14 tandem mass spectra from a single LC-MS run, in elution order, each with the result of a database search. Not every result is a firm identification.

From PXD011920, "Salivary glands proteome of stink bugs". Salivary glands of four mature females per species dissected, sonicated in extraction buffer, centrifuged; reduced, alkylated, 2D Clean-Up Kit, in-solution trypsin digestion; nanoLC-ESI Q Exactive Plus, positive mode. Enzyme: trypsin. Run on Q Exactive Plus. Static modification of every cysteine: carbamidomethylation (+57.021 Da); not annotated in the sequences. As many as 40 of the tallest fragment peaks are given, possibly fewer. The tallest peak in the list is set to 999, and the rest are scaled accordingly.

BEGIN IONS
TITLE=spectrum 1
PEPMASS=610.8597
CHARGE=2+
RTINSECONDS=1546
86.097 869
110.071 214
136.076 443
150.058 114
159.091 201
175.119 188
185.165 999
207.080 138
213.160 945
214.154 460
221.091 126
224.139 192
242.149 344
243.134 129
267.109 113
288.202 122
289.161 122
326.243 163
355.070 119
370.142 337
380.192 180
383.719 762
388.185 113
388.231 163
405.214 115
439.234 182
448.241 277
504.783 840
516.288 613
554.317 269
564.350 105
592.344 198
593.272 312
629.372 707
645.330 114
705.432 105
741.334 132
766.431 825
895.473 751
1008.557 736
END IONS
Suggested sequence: LVIEHIQVNR - 0.99
Precursor mass error: +0.9 ppm
Fragment ions: a2 at 185.165; b2 at 213.160; imm. L/I at 86.097; y8(2+) at 504.783; y6 at 766.431; y6(2+) at 383.719; y7 at 895.473; y8 at 1008.557; y5 at 629.372; y4 at 516.288; internal-IQ-CO at 214.154; internal-IQ at 242.149; y7(2+) at 448.241; y9(2+) at 554.317; imm. H at 110.071; b5 at 592.344; y1 at 175.119; y7-H2O(2+) at 439.234; internal-IEH at 380.192; b3 at 326.243; y3 at 388.231; internal-IE at 243.134; y2 at 289.161; internal-EH at 267.109; b6 at 705.432; a5 at 564.350

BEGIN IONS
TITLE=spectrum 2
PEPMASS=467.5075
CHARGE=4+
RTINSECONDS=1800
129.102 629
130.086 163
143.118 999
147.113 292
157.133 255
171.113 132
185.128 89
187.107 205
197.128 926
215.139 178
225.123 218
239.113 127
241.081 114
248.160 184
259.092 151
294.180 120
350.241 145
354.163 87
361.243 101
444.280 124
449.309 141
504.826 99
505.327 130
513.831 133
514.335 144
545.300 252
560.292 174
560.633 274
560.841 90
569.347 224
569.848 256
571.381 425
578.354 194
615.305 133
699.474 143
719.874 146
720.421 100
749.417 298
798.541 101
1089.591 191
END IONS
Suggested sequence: GIQLQTHPNVDKELFK - 0.85
Precursor mass error: +0.5 ppm
Fragment ions: a2 at 143.118; y1-H2O at 129.102; y1 at 147.113; y9(2+) at 545.300; y9 at 1089.591; y1-NH3 at 130.086; y12-NH3(2+) at 719.874; b2 at 171.113; y2 at 294.180
Probable co-eluting peptide: ELEEVVKPIITK/3 at m/z 466.61, with y2 at 248.160; y3 at 361.243; y5 at 571.381; y6 at 699.474; y7 at 798.541

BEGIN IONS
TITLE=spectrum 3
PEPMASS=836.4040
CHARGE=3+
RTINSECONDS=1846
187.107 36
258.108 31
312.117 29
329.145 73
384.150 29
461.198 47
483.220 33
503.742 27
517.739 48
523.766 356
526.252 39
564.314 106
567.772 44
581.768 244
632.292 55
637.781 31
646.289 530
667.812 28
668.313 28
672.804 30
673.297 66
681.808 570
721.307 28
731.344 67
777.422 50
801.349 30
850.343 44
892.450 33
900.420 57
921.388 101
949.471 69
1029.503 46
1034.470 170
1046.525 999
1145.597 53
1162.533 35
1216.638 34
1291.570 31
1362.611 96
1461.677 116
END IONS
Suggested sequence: SVEMHHEALQEAVPGDNVGFNVK - 0.99
Precursor mass error: -0.4 ppm
Fragment ions: y10 at 1046.525; b12(2+) at 681.808; b11(2+) at 646.289; y10(2+) at 523.766; b10(2+) at 581.768; b9 at 1034.470; b13 at 1461.677; y5 at 564.314; b8 at 921.388; b12 at 1362.611; internal-QEA at 329.145; y9 at 949.471; b13(2+) at 731.344; b12-NH3(2+) at 673.297; y11 at 1145.597; y7 at 777.422; b9(2+) at 517.739; b8(2+) at 461.198; y10-NH3 at 1029.503; b7 at 850.343; b2 at 187.107; b10 at 1162.533; y12 at 1216.638; internal-PGDNV at 483.220; y8 at 892.450; internal-QE at 258.108; b11-NH3(2+) at 637.781; b11 at 1291.570; b12-H2O(2+) at 672.804; internal-PGDN at 384.150; b6 at 721.307

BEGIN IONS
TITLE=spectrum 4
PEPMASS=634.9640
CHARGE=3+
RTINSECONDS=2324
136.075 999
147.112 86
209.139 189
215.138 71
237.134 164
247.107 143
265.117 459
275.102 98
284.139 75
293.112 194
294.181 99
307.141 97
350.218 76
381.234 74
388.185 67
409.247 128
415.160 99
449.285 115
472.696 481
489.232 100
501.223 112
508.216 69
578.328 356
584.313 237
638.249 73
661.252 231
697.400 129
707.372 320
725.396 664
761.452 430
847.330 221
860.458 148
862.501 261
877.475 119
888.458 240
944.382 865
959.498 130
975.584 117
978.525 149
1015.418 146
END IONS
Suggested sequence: HVLVEFYAPWCGHCK - 0.99
Precursor mass error: -0.2 ppm
Fragment ions: imm. Y at 136.075; y7 at 944.382; b6 at 725.396; y7(2+) at 472.696; b5 at 578.328; b7 at 888.458; y5 at 661.252; y6 at 847.330; a2 at 209.139; b2 at 237.134; a7 at 860.458; y8 at 1015.418; b8 at 959.498; a6 at 697.400; b4 at 449.285; y4 at 501.223; y2 at 307.141; y1 at 147.112; b3 at 350.218; internal-PW at 284.139; internal-PWCGH at 638.249; y8(2+) at 508.216

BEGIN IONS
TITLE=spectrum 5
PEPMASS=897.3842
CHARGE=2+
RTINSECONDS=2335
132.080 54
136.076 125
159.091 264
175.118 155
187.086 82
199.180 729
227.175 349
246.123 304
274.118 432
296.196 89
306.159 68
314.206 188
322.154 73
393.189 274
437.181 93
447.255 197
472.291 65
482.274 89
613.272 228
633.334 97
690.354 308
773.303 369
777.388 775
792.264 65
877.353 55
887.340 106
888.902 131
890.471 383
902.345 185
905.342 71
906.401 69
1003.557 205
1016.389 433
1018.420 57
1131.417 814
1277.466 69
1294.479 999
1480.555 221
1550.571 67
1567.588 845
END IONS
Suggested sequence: LISWYDNECGYSMR - 0.99
Precursor mass error: -0.6 ppm
Fragment ions: y10 at 1294.479; y12 at 1567.588; y9 at 1131.417; a2 at 199.180; y8 at 1016.389; internal-SW at 274.118; y6 at 773.303; b2 at 227.175; internal-SW-CO at 246.123; y3 at 393.189; imm. W at 159.091; y5 at 613.272; y11 at 1480.555; b3 at 314.206; y7 at 902.345; y1 at 175.118; imm. Y at 136.076; internal-SWY at 437.181; b4-H2O at 482.274; b3-H2O at 296.196; y2 at 306.159; y12-NH3 at 1550.571

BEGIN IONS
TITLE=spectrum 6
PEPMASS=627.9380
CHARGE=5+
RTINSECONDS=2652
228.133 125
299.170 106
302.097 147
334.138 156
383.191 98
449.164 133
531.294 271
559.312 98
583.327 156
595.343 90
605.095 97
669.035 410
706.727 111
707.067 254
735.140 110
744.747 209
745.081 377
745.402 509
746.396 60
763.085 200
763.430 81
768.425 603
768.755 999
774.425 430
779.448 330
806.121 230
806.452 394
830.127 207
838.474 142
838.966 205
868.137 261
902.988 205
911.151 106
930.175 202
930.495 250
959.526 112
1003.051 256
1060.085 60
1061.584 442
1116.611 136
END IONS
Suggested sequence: SIFGEDALANLSIEKPFNKPNAPVTGHIR - 0.99
Precursor mass error: +0.7 ppm
Fragment ions: y21(3+) iso1 at 768.755; y21(3+) at 768.425; y10 at 1061.584; y14(2+) at 774.425; y18(3+) at 669.035; y22(3+) iso1 at 806.452; y20(3+) iso1 at 745.081; y7 at 779.448; y10(2+) at 531.294; y24(3+) at 868.137; y18(2+) at 1003.051; y19(3+) iso1 at 707.067; y22(3+) at 806.121; y20(3+) at 744.747; y16(2+) at 902.988; y26(3+) at 930.175; internal-FGE at 334.138; y5 at 583.327; internal-GED at 302.097; y15(2+) at 838.474; y20(2+) at 1116.611; internal-FGED at 449.164; internal-NL at 228.133; y17(2+) at 959.526; y19(3+) at 706.727; y25(3+) at 911.151; internal-LAN at 299.170; y15(3+) at 559.312; y11(2+) at 595.343

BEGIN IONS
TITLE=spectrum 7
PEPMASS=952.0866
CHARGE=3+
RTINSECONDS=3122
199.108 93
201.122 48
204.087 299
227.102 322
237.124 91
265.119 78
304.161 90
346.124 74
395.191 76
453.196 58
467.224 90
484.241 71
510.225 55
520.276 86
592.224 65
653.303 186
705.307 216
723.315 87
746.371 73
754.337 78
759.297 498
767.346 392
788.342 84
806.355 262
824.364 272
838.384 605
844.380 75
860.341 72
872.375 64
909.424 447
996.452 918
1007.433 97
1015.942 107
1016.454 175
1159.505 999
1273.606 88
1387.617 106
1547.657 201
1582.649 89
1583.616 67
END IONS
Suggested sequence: TYTDELTPIDSACDIYSAANWYER - 0.99
Precursor mass error: -2.1 ppm
Fragment ions: y9 at 1159.505; y8 at 996.452; y6 at 838.384; y7 at 909.424; y5 at 767.346; b7 at 824.364; b7-H2O at 806.355; b6-H2O at 705.307; y12 at 1547.657; y4 at 653.303; y17(2+) at 1015.942; y11 at 1387.617; y17-NH3(2+) at 1007.433; internal-TP at 199.108; a2 at 237.124; y3 at 467.224; y2 at 304.161; b14 at 1582.649; b6 at 723.315; b2 at 265.119; internal-TDE at 346.124; internal-PIDSA at 484.241; b5-H2O at 592.224

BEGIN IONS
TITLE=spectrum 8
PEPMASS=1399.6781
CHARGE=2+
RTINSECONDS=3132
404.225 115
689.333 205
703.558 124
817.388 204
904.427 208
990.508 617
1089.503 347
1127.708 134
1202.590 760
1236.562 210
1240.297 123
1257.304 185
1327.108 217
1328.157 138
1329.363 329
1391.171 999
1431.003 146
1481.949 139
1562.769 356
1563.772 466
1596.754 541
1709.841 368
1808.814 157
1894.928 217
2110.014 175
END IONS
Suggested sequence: SGPFGQLFRPDNFVFGQSGAGNNWAK - 0.45; else SGPFGQIFRPDNFVFGQSGAGNNWAK - 0.45
These differ only by I and L, which have the same mass.
Fragment ions (first sequence): precursor-NH3(2+) at 1391.171; b11 at 1202.590; b9 at 990.508; y15 at 1596.754; b14 iso1 at 1563.772; b15 at 1709.841; b14 at 1562.769; y11 at 1089.503; b17 at 1894.928; y12 at 1236.562; y9 at 904.427; y6 at 689.333; y8 at 817.388; b20 at 2110.014; y17 at 1808.814; y3 at 404.225

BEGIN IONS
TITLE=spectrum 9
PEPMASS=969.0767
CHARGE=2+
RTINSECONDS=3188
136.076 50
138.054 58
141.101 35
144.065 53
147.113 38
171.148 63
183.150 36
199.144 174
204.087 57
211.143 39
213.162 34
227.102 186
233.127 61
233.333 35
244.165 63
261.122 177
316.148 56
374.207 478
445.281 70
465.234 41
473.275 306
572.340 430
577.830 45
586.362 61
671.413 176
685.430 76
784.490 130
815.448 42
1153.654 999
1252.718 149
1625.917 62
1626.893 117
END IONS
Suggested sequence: VVLPYLVPQLTAAPINTK - 0.90
Precursor mass error: -0.5 ppm
Fragment ions: y11 at 1153.654; internal-LPY at 374.207; b5 at 572.340; internal-VLPY at 473.275; internal-PY at 261.122; b2 at 199.144; y12 at 1252.718; b7 at 784.490; b6 at 685.430; a2 at 171.148; y15 at 1625.917; internal-PY-CO at 233.127; imm. Y at 136.076; y8 at 815.448; internal-LP at 211.143; y1 at 147.113; internal-LP-CO at 183.150

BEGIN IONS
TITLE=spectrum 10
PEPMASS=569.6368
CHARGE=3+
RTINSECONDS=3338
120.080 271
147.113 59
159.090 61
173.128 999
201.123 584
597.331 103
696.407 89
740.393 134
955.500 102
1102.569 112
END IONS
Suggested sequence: SLVTGFFMQVAHLEK - 0.90
Precursor mass error: +1.4 ppm
Fragment ions: a2 at 173.128; b2 at 201.123; imm. F at 120.080; y9 at 1102.569; y5 at 597.331; y8 at 955.500; y6 at 696.407; y1 at 147.113

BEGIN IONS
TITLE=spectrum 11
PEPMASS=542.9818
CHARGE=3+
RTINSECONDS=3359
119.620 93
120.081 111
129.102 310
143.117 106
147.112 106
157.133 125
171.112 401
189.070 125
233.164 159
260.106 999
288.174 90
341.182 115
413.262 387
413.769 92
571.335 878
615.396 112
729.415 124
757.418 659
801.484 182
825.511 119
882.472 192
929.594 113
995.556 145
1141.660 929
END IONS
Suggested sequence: LGMAIPDKWIELLK - 0.99
Precursor mass error: +1.3 ppm
Fragment ions: internal-GMA at 260.106; y9 at 1141.660; y9(2+) at 571.335; y13(2+) at 757.418; b2 at 171.112; y1-H2O at 129.102; y6 at 801.484; internal-GM at 189.070; internal-PDK at 341.182; y7 at 929.594; y5 at 615.396; a2 at 143.117; y1 at 147.112

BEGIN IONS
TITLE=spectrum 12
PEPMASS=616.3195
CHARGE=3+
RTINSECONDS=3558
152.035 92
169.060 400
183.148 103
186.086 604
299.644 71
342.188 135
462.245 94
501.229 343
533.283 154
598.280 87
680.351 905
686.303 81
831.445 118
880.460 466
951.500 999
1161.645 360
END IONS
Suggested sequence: GQPTSTNPIASIFAWTR - 0.90
Precursor mass error: -0.4 ppm
Fragment ions: y8 at 951.500; y5 at 680.351; b2 at 186.086; y7 at 880.460; b2-NH3 at 169.060; y10 at 1161.645; internal-PTSTN at 501.229; y4 at 533.283; y15(2+) at 831.445; y3 at 462.245; internal-PTSTNP at 598.280; b7 at 686.303

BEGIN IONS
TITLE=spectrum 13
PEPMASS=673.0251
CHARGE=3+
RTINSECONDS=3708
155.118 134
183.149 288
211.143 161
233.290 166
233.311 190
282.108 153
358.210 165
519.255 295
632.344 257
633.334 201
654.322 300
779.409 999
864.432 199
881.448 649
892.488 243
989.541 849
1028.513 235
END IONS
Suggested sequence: KYSQFINFPIFLWADK - 0.90
Precursor mass error: +1.3 ppm
Fragment ions: y6 at 779.409; y8 at 989.541; b7 at 881.448; b5 at 654.322; y4 at 519.255; internal-PI-CO at 183.149; y5 at 632.344; y7 at 892.488; b8 at 1028.513; internal-FPI at 358.210; internal-PI at 211.143

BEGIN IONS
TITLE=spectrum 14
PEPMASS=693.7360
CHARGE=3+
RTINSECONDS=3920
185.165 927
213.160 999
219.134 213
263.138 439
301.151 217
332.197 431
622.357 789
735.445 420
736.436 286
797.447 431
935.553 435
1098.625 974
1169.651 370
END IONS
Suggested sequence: VIVTGAAGQIAYSLIYQLAK - 0.90
Precursor mass error: +4.1 ppm
Fragment ions: b2 at 213.160; y9 at 1098.625; a2 at 185.165; y5 at 622.357; y8 at 935.553; b9 at 797.447; y6 at 735.445; y10 at 1169.651; internal-TGAA at 301.151